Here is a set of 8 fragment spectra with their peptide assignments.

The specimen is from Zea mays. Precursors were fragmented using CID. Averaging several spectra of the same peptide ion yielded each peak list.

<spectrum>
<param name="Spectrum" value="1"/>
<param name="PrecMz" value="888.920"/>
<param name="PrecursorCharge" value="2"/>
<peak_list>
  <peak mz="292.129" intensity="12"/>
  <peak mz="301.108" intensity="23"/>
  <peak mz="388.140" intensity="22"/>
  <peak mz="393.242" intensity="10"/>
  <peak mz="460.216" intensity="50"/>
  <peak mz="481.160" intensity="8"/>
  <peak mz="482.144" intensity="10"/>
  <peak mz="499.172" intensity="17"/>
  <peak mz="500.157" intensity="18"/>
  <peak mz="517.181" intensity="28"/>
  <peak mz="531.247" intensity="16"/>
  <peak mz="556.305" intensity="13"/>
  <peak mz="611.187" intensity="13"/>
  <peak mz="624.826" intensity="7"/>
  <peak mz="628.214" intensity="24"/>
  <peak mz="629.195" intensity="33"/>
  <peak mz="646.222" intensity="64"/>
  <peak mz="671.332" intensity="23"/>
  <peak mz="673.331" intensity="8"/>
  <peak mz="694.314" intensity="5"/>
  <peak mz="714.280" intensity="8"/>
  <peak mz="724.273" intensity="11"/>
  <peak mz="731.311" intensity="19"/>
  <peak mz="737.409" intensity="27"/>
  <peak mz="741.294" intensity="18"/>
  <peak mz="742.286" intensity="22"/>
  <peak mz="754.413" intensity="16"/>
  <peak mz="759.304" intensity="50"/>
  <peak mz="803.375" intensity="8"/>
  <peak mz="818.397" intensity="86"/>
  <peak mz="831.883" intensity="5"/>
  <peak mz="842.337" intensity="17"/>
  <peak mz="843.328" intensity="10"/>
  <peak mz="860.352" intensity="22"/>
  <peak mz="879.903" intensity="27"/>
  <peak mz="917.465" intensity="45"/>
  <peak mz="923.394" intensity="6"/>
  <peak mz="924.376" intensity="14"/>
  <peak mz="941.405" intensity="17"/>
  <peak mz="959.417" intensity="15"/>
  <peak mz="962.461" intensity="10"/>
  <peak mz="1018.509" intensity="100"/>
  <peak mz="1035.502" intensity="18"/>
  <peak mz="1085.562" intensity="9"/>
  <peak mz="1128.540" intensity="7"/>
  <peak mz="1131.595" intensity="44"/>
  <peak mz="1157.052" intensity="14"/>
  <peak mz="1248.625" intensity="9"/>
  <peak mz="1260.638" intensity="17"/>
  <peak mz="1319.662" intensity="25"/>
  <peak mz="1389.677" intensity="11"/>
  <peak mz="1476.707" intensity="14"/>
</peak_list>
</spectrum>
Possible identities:
#1 NGESEEITVFDYFVK, probability 0.99
Ions assigned: {"301.108": "b3+", "388.140": "b4+", "393.242": "y3+", "499.172": "b5-H2O+", "500.157": "b5-NH3+", "517.181": "b5+", "556.305": "y4+", "628.214": "b6-H2O+", "629.195": "b6-NH3+", "646.222": "b6+", "671.332": "y5+", "731.311": "a7+", "741.294": "b7-H2O+", "742.286": "b7-NH3+", "759.304": "b7+", "803.375": "y13++", "818.397": "y6+", "831.883": "y14++", "842.337": "b8-H2O+", "843.328": "b8-NH3+", "860.352": "b8+", "879.903": "precursor-H2O++", "917.465": "y7+", "941.405": "b9-H2O+", "959.417": "b9+", "1018.509": "y8+", "1131.595": "y9+", "1260.638": "y10+", "1389.677": "y11+", "1476.707": "y12+"}

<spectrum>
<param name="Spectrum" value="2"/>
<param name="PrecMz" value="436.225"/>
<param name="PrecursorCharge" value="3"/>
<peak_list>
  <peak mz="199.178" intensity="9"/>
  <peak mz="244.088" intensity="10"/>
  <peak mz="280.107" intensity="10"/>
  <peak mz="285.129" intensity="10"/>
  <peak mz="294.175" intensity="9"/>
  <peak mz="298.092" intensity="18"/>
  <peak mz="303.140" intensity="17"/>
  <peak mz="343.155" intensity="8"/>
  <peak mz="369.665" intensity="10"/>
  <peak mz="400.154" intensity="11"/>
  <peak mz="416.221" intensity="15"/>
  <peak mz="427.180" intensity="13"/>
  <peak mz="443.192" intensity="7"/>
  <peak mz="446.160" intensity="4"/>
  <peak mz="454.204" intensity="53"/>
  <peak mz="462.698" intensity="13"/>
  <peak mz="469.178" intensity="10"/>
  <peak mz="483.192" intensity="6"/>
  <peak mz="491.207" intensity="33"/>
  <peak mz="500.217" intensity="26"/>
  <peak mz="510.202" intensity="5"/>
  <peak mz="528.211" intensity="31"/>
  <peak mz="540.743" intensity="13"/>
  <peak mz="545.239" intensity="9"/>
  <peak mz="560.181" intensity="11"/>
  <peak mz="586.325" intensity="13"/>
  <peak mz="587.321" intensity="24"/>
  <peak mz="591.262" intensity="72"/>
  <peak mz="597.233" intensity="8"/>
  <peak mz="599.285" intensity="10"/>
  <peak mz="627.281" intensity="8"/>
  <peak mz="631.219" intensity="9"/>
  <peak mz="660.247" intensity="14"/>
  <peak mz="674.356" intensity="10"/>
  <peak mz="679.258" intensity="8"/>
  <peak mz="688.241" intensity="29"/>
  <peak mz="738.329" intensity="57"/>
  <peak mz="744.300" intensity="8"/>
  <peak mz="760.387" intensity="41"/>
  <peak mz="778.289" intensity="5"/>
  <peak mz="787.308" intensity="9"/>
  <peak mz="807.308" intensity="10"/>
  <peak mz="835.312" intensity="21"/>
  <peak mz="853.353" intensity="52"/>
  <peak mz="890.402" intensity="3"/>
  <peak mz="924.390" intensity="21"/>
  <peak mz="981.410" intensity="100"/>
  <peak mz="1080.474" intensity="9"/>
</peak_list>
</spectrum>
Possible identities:
#1 LIVGADFHC(cam)FK, probability 0.99
Protein's organism: Zea mays
Ions assigned: {"199.178": "a2+", "244.088": "internal GAD", "285.129": "internal FH", "294.175": "y2+", "298.092": "internal HC(cam)", "343.155": "internal VGAD", "369.665": "y5++", "400.154": "internal DFH", "427.180": "y6++", "454.204": "y3+", "462.698": "y7++", "491.207": "y8++", "540.743": "y9++", "560.181": "internal DFHC(cam)", "591.262": "y4+", "738.329": "y5+", "853.353": "y6+", "924.390": "y7+", "981.410": "y8+", "1080.474": "y9+"}

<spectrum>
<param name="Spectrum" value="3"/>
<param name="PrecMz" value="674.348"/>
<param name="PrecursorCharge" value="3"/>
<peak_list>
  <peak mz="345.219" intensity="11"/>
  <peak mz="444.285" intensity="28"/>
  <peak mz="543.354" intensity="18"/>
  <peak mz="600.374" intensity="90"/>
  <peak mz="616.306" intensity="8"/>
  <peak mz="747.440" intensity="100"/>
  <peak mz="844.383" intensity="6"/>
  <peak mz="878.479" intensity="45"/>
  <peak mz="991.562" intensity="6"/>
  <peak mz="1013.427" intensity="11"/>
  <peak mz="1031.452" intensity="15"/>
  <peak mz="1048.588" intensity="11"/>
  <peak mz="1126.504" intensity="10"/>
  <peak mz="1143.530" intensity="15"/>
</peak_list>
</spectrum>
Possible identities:
#1 LMGSLNNNEGLMFGVVVAR, probability 0.99
Ions assigned: {"345.219": "y3+", "444.285": "y4+", "543.354": "y5+", "600.374": "y6+", "616.306": "b6+", "747.440": "y7+", "844.383": "b8+", "878.479": "y8+", "991.562": "y9+", "1013.427": "b10-NH3+", "1048.588": "y10+", "1126.504": "b11-NH3+", "1143.530": "b11+"}

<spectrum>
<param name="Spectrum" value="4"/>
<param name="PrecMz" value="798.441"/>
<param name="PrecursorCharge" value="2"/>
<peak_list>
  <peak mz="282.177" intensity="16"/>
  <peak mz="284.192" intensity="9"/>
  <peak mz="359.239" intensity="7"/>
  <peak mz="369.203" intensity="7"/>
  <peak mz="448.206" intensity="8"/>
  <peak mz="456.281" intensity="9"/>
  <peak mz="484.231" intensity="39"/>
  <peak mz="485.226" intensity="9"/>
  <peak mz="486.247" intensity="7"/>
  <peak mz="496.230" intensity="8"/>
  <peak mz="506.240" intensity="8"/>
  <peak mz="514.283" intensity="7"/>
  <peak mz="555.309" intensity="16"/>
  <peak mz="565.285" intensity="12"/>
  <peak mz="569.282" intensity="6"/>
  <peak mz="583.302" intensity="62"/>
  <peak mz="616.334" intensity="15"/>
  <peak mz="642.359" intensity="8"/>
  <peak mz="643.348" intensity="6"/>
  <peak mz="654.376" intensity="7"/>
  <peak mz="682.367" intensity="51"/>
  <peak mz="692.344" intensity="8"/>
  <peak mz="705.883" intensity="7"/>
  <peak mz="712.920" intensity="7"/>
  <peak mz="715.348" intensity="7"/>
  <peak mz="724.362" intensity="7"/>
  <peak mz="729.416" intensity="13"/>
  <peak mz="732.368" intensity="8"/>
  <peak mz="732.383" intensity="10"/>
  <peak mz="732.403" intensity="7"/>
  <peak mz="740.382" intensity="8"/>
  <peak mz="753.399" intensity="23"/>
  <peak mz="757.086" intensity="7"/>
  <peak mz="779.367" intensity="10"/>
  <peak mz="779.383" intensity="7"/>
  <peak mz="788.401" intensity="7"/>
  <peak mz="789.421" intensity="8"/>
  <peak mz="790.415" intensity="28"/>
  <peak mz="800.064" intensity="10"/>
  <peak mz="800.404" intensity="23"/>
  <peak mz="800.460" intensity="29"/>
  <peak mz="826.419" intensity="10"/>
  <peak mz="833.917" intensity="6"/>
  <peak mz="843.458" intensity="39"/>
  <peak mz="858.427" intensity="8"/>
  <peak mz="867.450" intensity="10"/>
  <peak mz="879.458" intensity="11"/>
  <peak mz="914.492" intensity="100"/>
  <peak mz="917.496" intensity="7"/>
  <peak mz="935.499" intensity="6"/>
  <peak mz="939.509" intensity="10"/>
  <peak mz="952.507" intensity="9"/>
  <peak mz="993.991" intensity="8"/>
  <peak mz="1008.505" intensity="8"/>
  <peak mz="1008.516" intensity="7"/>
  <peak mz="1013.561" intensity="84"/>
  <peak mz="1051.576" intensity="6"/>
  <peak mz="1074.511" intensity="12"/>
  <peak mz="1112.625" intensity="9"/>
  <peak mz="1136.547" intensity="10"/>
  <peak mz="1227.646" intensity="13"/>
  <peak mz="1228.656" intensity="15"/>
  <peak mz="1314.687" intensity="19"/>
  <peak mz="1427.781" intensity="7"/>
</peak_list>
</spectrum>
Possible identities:
#1 PAISDVVANLEQALR, probability 0.99
Ions assigned: {"282.177": "b3+", "359.239": "y3+", "369.203": "b4+", "484.231": "b5+", "485.226": "internal NLEQ", "555.309": "a6+", "565.285": "b6-H2O+", "583.302": "b6+", "616.334": "y5+", "654.376": "a7+", "682.367": "b7+", "705.883": "y13-NH3++", "729.416": "y6+", "753.399": "b8+", "789.421": "precursor-H2O++", "843.458": "y7+", "867.450": "b9+", "914.492": "y8+", "1013.561": "y9+", "1112.625": "y10+", "1227.646": "y11+", "1228.656": "y11+ 13C", "1314.687": "y12+", "1427.781": "y13+"}

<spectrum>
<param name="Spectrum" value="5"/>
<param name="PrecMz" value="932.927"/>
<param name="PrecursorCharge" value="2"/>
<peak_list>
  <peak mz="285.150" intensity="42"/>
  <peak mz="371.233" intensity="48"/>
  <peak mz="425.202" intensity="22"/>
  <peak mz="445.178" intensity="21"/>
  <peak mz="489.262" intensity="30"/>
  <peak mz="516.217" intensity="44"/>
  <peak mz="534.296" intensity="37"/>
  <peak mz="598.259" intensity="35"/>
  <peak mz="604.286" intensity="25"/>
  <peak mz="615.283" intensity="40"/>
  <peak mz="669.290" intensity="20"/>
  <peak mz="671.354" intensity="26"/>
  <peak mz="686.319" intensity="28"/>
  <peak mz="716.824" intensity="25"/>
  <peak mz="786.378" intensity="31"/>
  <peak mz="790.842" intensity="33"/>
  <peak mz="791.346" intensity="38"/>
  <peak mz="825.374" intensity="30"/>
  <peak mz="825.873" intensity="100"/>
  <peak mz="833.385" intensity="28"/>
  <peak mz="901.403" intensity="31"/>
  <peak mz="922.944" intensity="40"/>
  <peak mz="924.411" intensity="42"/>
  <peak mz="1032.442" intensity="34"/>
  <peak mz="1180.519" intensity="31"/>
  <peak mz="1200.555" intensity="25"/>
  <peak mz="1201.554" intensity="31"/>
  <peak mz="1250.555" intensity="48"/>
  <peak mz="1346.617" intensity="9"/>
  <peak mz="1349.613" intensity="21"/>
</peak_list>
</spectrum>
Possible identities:
#1 NGLC(cam)AVAFMDDHYPVR, probability 0.99
Ions assigned: {"285.150": "b3+", "371.233": "y3+", "445.178": "b4+", "516.217": "b5+", "534.296": "y4+", "598.259": "b6-NH3+", "615.283": "b6+", "669.290": "b7-NH3+", "671.354": "y5+", "686.319": "b7+", "786.378": "y6+", "790.842": "y13++", "791.346": "y13++ 13C", "833.385": "b8+", "901.403": "y7+", "1032.442": "y8+", "1250.555": "y10+", "1349.613": "y11+"}

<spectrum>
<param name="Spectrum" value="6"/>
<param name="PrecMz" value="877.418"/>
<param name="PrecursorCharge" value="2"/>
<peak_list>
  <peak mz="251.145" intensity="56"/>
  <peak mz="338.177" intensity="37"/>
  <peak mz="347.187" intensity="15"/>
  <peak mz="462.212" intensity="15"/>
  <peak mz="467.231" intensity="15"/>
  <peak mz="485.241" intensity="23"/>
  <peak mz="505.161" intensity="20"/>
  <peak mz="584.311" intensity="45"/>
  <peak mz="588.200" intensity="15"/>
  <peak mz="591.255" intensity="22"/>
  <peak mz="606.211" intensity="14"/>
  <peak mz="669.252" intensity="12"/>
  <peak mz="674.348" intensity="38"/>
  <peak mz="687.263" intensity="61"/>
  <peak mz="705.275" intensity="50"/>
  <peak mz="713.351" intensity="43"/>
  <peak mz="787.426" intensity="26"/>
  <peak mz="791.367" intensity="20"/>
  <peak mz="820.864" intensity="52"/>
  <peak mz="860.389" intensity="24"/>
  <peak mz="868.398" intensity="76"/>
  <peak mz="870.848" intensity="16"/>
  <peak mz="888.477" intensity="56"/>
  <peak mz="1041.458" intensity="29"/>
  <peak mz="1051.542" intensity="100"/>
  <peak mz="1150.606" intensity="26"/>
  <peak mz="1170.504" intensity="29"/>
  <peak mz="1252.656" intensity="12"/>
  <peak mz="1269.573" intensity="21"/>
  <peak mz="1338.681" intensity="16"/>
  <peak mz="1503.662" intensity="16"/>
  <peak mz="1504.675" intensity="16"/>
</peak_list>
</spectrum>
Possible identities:
#1 LHSFVEYSTVEDAEK, probability 0.99
Ions assigned: {"251.145": "b2+", "338.177": "b3+", "347.187": "y3+", "462.212": "y4+", "467.231": "b4-H2O+", "485.241": "b4+", "584.311": "b5+", "591.255": "y5+", "713.351": "b6+", "791.367": "y7+", "820.864": "y14++", "860.389": "y8-H2O+", "868.398": "precursor-H2O++", "1041.458": "y9+", "1170.504": "y10+", "1269.573": "y11+", "1503.662": "y13+", "1504.675": "y13+ 13C"}

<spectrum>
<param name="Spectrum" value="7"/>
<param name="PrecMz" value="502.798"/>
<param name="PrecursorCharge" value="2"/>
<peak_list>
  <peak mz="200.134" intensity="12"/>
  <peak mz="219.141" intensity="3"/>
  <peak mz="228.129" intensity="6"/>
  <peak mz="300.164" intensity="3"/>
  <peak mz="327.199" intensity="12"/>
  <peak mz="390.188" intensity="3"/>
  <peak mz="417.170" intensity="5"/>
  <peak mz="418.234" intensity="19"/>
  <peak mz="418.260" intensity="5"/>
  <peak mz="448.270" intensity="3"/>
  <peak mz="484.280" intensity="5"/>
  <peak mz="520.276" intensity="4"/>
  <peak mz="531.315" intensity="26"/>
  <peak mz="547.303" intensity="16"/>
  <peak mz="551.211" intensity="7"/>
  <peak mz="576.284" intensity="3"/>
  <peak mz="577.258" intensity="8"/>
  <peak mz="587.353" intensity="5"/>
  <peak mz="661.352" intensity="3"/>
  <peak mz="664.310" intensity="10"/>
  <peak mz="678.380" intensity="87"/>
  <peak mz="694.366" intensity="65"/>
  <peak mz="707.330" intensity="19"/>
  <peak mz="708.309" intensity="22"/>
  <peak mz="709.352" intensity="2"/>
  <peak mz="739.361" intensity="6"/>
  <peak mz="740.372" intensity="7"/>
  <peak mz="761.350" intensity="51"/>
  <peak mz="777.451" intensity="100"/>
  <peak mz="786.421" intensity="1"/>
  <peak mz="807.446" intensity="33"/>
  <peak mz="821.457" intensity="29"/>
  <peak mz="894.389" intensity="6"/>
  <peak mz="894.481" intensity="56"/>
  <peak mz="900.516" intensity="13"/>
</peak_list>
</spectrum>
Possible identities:
#1 NIVFLVSGR, probability 0.99
Ions assigned: {"200.134": "a2+", "228.129": "b2+", "327.199": "b3+", "418.234": "y4+", "531.315": "y5+", "587.353": "b5+", "661.352": "y6-NH3+", "678.380": "y6+", "777.451": "y7+"}

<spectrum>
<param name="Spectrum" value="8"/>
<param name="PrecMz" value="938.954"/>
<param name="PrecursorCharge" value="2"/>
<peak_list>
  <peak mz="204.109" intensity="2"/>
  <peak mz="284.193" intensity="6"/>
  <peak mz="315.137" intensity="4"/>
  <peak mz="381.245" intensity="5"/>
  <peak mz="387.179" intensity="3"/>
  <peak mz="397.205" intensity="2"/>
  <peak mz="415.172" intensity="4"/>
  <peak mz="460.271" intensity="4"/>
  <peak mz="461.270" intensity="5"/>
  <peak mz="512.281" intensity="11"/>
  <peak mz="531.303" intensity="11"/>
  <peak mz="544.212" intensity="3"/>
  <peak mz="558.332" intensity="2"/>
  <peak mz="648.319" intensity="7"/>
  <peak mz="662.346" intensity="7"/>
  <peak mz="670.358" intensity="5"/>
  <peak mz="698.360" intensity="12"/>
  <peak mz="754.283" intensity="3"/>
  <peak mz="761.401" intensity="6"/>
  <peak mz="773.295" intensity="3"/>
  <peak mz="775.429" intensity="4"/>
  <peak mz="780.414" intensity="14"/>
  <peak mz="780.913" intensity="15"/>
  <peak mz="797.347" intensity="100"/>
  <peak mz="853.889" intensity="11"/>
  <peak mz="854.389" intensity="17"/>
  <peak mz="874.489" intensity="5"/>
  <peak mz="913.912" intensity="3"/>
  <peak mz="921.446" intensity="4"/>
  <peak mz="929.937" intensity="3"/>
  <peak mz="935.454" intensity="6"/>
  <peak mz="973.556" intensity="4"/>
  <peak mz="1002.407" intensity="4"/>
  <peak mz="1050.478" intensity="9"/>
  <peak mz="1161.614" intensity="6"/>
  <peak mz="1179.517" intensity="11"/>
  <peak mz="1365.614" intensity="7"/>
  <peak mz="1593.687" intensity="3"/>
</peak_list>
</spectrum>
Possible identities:
#1 LGLPMWEDC(cam)LMAAIEK, probability 0.99
Ions assigned: {"284.193": "b3+", "381.245": "b4+", "415.172": "internal PMW", "460.271": "y4+", "512.281": "b5+", "531.303": "y5+", "544.212": "internal PMWE", "662.346": "y6+", "670.358": "a6+", "698.360": "b6+", "775.429": "y7+", "797.347": "y13++", "853.889": "y14++", "854.389": "y14++ 13C", "929.937": "precursor-H2O++", "935.454": "y8+", "1050.478": "y9+", "1179.517": "y10+", "1365.614": "y11+", "1593.687": "y13+"}